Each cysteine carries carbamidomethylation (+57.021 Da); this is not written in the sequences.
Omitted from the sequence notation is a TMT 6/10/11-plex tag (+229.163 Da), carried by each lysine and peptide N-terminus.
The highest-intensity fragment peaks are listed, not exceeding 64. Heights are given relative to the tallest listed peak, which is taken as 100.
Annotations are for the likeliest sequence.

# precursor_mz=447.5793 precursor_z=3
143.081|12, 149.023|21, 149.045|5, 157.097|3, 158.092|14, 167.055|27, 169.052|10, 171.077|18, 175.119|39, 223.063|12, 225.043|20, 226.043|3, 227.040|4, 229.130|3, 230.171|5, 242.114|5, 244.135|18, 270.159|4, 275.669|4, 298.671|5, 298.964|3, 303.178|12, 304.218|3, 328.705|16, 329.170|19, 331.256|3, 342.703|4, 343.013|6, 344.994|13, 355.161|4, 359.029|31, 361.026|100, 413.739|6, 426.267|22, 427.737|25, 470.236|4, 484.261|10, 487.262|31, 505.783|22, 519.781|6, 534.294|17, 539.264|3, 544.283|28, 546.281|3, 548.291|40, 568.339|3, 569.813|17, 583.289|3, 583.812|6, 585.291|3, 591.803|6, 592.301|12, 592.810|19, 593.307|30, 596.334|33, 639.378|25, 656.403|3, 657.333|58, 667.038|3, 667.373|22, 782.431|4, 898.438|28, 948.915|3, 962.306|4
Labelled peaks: y1 175.119, y3 303.178, y5 487.262, y5²⁺ 244.135, y6 544.283, y7 657.333, y7²⁺ 329.170, y10 898.438, b5²⁺ 342.703, b7²⁺ 427.737, b8²⁺ 484.261, b9²⁺ 519.781, b10²⁺ 548.291, b11²⁺ 583.812, y1-NH3 158.092, y2-NH3 229.130, y5-NH3 470.236, b2-NH3 426.267, b3-NH3²⁺ 270.159, b4-NH3 596.334, b4-NH3²⁺ 298.671, b5-NH3 667.373, P(ox)G-CO internal 143.081, P(ox)G internal 171.077, P(ox)GA internal 242.114, P(ox)GAP(ox) internal 355.161, intact tag 230.171
Matches:
1) GRP(ox)GAP(ox)GP(ox)AGAR [0.70]
Neutral mass: 1339.716 Da

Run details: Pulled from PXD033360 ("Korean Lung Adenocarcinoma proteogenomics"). Derived from Homo sapiens. Sample conditions: material: lung tissue; clinical group: never-smoker lung adenocarcinoma without EGFR or ALK alteration; extract: tryptic peptides, high-pH reversed-phase fraction, global proteome; fraction: 19. The proteins were cleaved with trypsin. The mass spectrometer used was Q Exactive, with HCD as the fragmentation method.